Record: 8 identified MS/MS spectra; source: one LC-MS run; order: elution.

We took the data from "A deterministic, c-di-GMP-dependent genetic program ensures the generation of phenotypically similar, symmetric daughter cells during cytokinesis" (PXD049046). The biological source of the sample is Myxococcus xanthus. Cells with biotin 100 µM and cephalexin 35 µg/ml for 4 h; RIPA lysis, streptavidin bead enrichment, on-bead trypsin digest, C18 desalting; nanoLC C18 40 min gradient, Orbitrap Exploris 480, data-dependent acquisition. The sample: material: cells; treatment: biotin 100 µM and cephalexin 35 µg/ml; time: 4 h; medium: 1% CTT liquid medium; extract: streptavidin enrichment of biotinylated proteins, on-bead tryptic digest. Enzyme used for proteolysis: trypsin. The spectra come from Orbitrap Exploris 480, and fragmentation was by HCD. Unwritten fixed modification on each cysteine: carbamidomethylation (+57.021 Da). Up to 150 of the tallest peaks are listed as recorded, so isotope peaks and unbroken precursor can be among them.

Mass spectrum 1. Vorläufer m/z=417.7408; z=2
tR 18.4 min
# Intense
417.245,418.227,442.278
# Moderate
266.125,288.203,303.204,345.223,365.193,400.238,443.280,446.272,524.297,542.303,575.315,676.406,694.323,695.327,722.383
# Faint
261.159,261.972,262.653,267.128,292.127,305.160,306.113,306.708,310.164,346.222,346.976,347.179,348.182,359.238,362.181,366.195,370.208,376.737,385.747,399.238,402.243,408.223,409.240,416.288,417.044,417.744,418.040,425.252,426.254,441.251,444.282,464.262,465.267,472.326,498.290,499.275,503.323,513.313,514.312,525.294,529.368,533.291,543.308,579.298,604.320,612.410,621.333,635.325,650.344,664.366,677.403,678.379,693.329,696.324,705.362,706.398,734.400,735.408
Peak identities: y3 +GVK = 303.204; y5 +LL = 529.368; y6 +M[+15.9949] = 676.406; b3 +GTM[+15.9949] = 306.113; y6-CH4SO = 612.410; precursor 2+ = 417.744
Peptide candidates: {"GTM[+15.9949]LLGVK": "90%"}
Explained intensity: 7%
Probable co-eluting peptide: HQVVNDLPLGR/3 at m/z 416.57, with b2 = 266.125; y3 = 345.223; b3 = 365.193; y4 = 442.278; b4 = 464.262; b6 = 693.329

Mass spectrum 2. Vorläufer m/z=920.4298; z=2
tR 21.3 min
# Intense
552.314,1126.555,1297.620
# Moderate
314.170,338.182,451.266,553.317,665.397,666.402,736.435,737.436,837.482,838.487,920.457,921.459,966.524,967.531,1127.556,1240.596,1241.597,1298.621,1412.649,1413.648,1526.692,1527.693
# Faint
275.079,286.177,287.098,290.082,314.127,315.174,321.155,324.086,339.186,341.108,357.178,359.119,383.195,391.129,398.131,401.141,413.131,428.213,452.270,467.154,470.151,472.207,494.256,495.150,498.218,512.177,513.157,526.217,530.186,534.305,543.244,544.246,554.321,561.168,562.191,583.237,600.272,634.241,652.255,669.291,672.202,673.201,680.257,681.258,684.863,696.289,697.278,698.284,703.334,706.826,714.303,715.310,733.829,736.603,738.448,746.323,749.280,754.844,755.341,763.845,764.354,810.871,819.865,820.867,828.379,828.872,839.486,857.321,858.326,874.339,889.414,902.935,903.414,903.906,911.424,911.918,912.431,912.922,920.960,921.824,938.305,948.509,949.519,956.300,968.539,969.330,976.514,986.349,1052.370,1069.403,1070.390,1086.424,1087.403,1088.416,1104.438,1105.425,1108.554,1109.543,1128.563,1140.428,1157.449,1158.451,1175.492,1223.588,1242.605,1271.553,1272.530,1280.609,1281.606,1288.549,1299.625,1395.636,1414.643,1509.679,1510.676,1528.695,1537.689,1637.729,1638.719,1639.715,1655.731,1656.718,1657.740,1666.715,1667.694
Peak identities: y2 +YR = 338.182; y3 +L = 451.266; y4 +T = 552.314; y5 +I = 665.397; y6 +A = 736.435; y7 +T = 837.482; y8 +E = 966.524; y9 +C = 1126.555; y10 +N = 1240.596; y11 +G = 1297.620; y12 +D = 1412.649; y12 2+ = 706.826; y13 +N = 1526.692; y13 2+ = 763.845; y14 +E = 1655.731; y14 2+ = 828.379; b3 +ALE = 314.170; b4 +N = 428.213; b5 +D = 543.244; b7 +GN = 714.303; b8 +C = 874.339; b12 = 1288.549; y2-NH3 = 321.155; y4-H2O = 534.305; y8-H2O = 948.509; y9-H2O = 1108.554; y13-H2O 2+ = 754.844; y13-NH3 2+ = 755.341; y14-H2O = 1637.729; y14-NH3 = 1638.719; y14-NH3 2+ = 819.865; b5-NH3 = 526.217; b6-NH3 = 583.237; b7-H2O = 696.289; b7-NH3 = 697.278; b9-NH3 = 986.349; b10-H2O = 1086.424; b10-NH3 = 1087.403; b11-H2O = 1157.449; a3 = 286.177; precursor-H2O 2+ = 911.424; internal NC = 275.079; internal NDG = 287.098; internal CE = 290.082; internal END-H2O = 341.108; internal LEN = 357.178; internal END = 359.119; internal CET = 391.129; internal NDGN = 401.141; internal LEND = 472.207; b3 M+1 = 315.174; y2 M+1 = 339.186; y3 M+1 = 452.270; b5 M+1 = 544.246; y4 M+1 = 553.317; y4 M+2 = 554.321; y5 M+1 = 666.402; b7-NH3 M+1 = 698.284; b7 M+1 = 715.310; y6 M+1 = 737.436; y7 M+1 = 838.487; y7 M+2 = 839.486; precursor-H2O 2+ M+1 = 911.918; y8-H2O M+1 = 949.519; y8 M+1 = 967.531; y8 M+2 = 968.539; b10-NH3 M+1 = 1088.416; y9 M+1 = 1127.556; y9 M+2 = 1128.563; y10 M+1 = 1241.597; y10 M+2 = 1242.605; y11 M+1 = 1298.621; y11 M+2 = 1299.625; y12 M+1 = 1413.648; y12 M+2 = 1414.643; y13 M+1 = 1527.693; y13 M+2 = 1528.695; y14-NH3 M+1 = 1639.715
Peptide candidates: {"ALENDGNCETAITLYR": "99%"}
Explained intensity: 79%

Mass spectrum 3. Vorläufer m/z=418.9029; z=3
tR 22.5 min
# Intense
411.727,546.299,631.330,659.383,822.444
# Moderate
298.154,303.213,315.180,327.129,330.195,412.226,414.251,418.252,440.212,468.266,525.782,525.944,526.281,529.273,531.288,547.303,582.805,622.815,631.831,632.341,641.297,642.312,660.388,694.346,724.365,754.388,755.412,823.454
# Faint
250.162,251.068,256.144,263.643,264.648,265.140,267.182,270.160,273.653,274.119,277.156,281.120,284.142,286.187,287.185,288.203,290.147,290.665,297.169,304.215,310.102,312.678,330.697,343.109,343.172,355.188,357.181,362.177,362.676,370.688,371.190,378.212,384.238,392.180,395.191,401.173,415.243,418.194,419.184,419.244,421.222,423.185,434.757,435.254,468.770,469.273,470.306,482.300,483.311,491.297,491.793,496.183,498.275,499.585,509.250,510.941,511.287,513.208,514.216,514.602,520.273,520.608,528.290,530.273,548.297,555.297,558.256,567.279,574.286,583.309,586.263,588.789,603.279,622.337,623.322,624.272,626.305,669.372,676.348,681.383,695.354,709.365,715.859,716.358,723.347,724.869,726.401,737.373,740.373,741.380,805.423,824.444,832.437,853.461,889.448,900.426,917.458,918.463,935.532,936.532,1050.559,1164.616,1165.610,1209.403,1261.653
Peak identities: y2 +KR = 303.213; y4 +DH = 555.297; y6 +TV = 755.412; y6 2+ = 378.212; y7 2+ +L = 434.757; y8 2+ +L = 491.297; b2 +SW = 274.119; y2-NH3 = 286.187; y2 M+1 = 304.215; y7 2+ M+1 = 435.254
Peptide candidates: {"SWLLTVDHKR": "90%"}
Explained intensity: 5%

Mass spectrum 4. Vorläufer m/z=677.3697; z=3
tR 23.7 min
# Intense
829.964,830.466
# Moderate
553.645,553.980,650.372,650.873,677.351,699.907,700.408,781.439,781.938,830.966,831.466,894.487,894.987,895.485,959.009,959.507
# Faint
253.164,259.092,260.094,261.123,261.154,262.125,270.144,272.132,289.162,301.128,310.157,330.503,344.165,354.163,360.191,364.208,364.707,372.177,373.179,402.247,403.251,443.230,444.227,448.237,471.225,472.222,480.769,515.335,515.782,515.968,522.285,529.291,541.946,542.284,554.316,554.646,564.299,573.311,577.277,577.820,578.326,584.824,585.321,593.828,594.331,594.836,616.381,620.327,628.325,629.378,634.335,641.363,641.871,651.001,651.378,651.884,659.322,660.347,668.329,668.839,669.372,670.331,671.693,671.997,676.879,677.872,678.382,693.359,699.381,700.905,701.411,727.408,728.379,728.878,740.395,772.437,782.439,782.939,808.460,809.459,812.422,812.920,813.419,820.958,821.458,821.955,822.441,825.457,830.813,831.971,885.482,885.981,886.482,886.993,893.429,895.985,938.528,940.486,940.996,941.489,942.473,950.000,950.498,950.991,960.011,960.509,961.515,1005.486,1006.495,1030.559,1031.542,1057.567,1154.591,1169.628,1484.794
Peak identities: y2 +NR = 289.162; y3 +I = 402.247; y4 +I = 515.335; y5 +T = 616.381; y9 = 1030.559; y9 2+ = 515.782; y10 2+ +R = 593.828; y11 2+ +I = 650.372; y12 2+ +V = 699.907; y13 2+ +Y = 781.439; y14 2+ +P = 829.964; y14 3+ = 553.645; y15 2+ +E = 894.487; y16 2+ +E = 959.009; b3 +LEE = 372.177; y2-NH3 = 272.132; y6-H2O = 727.408; y6-H2O 2+ = 364.208; y10-NH3 = 1169.628; y10-H2O 2+ = 584.824; y10-NH3 2+ = 585.321; y11-H2O 2+ = 641.363; y13-H2O 2+ = 772.437; y14-H2O 2+ = 820.958; y14-NH3 2+ = 821.458; y15-H2O 2+ = 885.482; y15-NH3 2+ = 885.981; y16-H2O 2+ = 950.000; b3-H2O = 354.163; b11-H2O 2+ = 634.335; precursor-NH3 3+ = 671.693; internal EE = 259.092; internal PY = 261.123; internal PYV = 360.191; internal PYVIR = 629.378; internal EE M+1 = 260.094; internal PY M+1 = 262.125; y6-H2O 2+ M+1 = 364.707; b3 M+1 = 373.179; y3 M+1 = 403.251; y14 3+ M+1 = 553.980; y14 3+ M+2 = 554.316; y14 3+ M+3 = 554.646; y10 2+ M+1 = 594.331; y10 2+ M+2 = 594.836; y11 2+ M+1 = 650.873; y11 2+ M+2 = 651.378; y11 2+ M+3 = 651.884; y12 2+ M+1 = 700.408; y12 2+ M+2 = 700.905; y12 2+ M+3 = 701.411; y13 2+ M+1 = 781.938; y13 2+ M+2 = 782.439; y13 2+ M+3 = 782.939; y14-NH3 2+ M+1 = 821.955; y14 2+ M+1 = 830.466; y14 2+ M+2 = 830.966; y14 2+ M+3 = 831.466; y15-NH3 2+ M+1 = 886.482; y15 2+ M+1 = 894.987; y15 2+ M+2 = 895.485; y15 2+ M+3 = 895.985; y16-H2O 2+ M+1 = 950.498; y16-H2O 2+ M+2 = 950.991; y16 2+ M+1 = 959.507; y16 2+ M+2 = 960.011; y16 2+ M+3 = 960.509
Peptide candidates: {"LEEPYVIRPTSETIINR": "99%"}
Explained intensity: 86%; Taxon: Myxococcus xanthus

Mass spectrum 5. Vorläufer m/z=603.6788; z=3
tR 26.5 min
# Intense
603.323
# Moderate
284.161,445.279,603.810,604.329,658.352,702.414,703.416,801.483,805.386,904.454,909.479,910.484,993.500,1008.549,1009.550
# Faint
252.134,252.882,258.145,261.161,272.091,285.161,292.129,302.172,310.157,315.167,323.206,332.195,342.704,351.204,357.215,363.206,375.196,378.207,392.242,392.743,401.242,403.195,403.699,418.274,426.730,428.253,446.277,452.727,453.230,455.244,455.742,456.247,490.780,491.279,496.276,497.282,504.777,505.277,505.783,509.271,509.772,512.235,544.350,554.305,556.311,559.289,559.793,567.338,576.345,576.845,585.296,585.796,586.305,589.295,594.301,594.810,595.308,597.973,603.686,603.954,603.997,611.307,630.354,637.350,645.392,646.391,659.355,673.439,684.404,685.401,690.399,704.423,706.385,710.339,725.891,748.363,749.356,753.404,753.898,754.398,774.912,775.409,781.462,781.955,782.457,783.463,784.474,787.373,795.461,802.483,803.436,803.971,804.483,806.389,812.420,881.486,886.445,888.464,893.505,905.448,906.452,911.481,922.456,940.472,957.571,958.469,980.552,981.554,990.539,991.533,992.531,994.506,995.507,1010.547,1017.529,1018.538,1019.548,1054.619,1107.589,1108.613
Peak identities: y3 +NAK = 332.195; y4 +I = 445.279; y5 +V = 544.350; y6 +T = 645.392; y6 2+ = 323.206; y7 +G = 702.414; y8 +V = 801.483; y8 2+ = 401.242; y10 +GV = 957.571; y11 +P = 1054.619; y12 2+ +P = 576.345; y16 2+ = 803.971; b5 = 559.289; b6 +V = 658.352; b7 2+ +P = 378.207; b8 2+ +P = 426.730; b9 +G = 909.479; b9 2+ = 455.244; b10 +V = 1008.549; b10 2+ = 504.777; b11 2+ +V = 554.305; y3-NH3 = 315.167; y4-NH3 = 428.253; y7-H2O = 684.404; y7-H2O 2+ = 342.704; y8-H2O = 783.463; y8-H2O 2+ = 392.242; y12-H2O 2+ = 567.338; y16-NH3 2+ = 795.461; b3-H2O = 272.091; b10-H2O = 990.539; a6 = 630.354; a9 = 881.486; a10 = 980.552; internal PPG = 252.134; internal VGT = 258.145; internal VPPG = 351.204; internal VVGT = 357.215; y8-H2O 2+ M+1 = 392.743; b9 2+ M+1 = 455.742; b9 2+ M+2 = 456.247; b10 2+ M+1 = 505.277; b10 2+ M+2 = 505.783; y12 2+ M+1 = 576.845; y6 M+1 = 646.391; b6 M+1 = 659.355; y7-H2O M+1 = 685.401; y7 M+1 = 703.416; y7 M+2 = 704.423; y8 M+1 = 802.483; b9 M+1 = 910.484; b9 M+2 = 911.481; a10 M+1 = 981.554; b10 M+1 = 1009.550; b10 M+2 = 1010.547
Peptide candidates: {"DSSLRVPPGVVGTVINAK": "99%"}
Explained intensity: 45%; Taxon: Myxococcus xanthus
Probable co-eluting peptide: STLVGHDTFTK/2 at m/z 603.31, with b3 = 302.172; y4 = 496.276; y5 = 611.307; y6 = 748.363; y7 = 805.386; y8 = 904.454; b9 = 958.469

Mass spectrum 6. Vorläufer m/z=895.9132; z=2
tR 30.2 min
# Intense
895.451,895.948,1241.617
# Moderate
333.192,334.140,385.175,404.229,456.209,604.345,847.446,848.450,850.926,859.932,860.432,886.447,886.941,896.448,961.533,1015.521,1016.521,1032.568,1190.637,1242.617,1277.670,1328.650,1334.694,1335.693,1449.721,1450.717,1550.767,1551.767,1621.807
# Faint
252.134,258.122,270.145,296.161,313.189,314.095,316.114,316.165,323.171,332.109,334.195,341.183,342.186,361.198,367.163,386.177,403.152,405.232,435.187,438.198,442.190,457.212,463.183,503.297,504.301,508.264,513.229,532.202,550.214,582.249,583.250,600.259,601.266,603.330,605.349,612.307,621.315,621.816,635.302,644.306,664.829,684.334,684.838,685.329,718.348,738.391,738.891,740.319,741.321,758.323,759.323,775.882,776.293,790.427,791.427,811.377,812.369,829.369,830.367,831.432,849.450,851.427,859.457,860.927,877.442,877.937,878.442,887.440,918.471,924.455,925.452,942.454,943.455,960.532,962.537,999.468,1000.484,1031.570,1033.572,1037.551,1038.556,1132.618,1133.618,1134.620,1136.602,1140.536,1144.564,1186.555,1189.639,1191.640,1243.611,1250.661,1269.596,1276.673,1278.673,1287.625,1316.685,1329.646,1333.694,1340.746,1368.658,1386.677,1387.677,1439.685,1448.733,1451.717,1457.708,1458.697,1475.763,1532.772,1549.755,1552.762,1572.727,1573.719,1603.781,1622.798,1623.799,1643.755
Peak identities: y2 +WR = 361.198; y4 +EL = 603.330; y5 +D = 718.348; y6 +L = 831.432; y7 +S = 918.471; y8 +P = 1015.521; y8 2+ = 508.264; y9 +E = 1144.564; y10 +P = 1241.617; y10 2+ = 621.315; y11 +S = 1328.650; y11 2+ = 664.829; y13 +DE = 1572.727; y14 +A = 1643.755; b3 +FAD = 334.140; b4 +E = 463.183; b5 +S = 550.214; y10-H2O 2+ = 612.307; y12-H2O = 1439.685; b5-H2O = 532.202; a4 = 435.187; internal ADE = 316.114; internal DES = 332.109; y10 2+ M+1 = 621.816; y8 M+1 = 1016.521; y10 M+1 = 1242.617; y10 M+2 = 1243.611; y11 M+1 = 1329.646; y13 M+1 = 1573.719
Peptide candidates: {"FADESPEPSLDELWR": "99%"}
Explained intensity: 20%; Taxon: Myxococcus xanthus

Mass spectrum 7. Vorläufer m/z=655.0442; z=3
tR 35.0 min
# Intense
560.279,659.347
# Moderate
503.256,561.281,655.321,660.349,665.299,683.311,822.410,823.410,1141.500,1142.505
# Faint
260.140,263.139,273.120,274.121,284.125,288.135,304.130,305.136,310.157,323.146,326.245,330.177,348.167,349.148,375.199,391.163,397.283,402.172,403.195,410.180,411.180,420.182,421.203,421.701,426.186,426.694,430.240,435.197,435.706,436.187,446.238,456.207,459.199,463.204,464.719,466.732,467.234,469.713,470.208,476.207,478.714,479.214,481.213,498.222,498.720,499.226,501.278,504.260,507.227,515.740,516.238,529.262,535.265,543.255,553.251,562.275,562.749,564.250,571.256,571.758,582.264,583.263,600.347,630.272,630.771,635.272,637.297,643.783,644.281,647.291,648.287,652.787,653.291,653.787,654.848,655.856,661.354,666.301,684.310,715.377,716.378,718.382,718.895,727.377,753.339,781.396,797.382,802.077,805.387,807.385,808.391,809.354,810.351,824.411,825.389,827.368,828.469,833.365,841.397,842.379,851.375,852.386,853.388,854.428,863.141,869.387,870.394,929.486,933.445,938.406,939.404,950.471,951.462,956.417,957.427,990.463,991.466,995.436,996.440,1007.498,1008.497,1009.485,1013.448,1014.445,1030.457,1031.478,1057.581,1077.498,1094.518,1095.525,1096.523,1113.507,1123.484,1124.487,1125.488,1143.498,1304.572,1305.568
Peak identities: y4 = 430.240; y5 +A = 501.278; y6 +V = 600.347; y7 +D = 715.377; y8 +L = 828.469; y10 +QT = 1057.581; y14 2+ = 727.377; b3 +VLL = 326.245; y14-H2O 2+ = 718.382; y7 M+1 = 716.378
Peptide candidates: {"VLLLAPADLQTLDVAPSAR": "90%"}
Explained intensity: 3%; Taxon: Myxococcus xanthus
Probable co-eluting peptide: NAHSATTWSGQYVGGAEAR/3 at m/z 654.97, with b3 = 323.146; y3 = 375.199; b4 = 410.180; y4 = 446.238; b5 = 481.213; y5 = 503.256; y6 = 560.279; b6 = 582.264; y7 = 659.347; b7 = 683.311; y8 = 822.410; b8 = 869.387; y9 = 950.471; y10 = 1007.498; b10 = 1013.448; y11 = 1094.518; b11 = 1141.500; b12 = 1304.572

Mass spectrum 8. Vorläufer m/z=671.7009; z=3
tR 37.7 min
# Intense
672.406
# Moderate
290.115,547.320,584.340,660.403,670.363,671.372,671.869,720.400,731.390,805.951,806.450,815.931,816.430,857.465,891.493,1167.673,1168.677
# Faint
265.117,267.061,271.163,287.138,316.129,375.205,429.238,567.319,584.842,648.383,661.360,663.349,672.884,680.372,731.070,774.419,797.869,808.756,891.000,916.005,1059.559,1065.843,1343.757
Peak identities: y5 = 547.320; y6 +L = 660.403; y11 = 1167.673; y11 2+ = 584.340; y12 2+ +K = 648.383; y14 2+ +WE = 805.951; y16 2+ +GI = 891.000; b3 +TMG = 290.115; y11 2+ M+1 = 584.842; y14 2+ M+1 = 806.450; y11 M+1 = 1168.677
Peptide candidates: {"TMGIWEKPPEALLTALSR": "90%"}
Explained intensity: 30%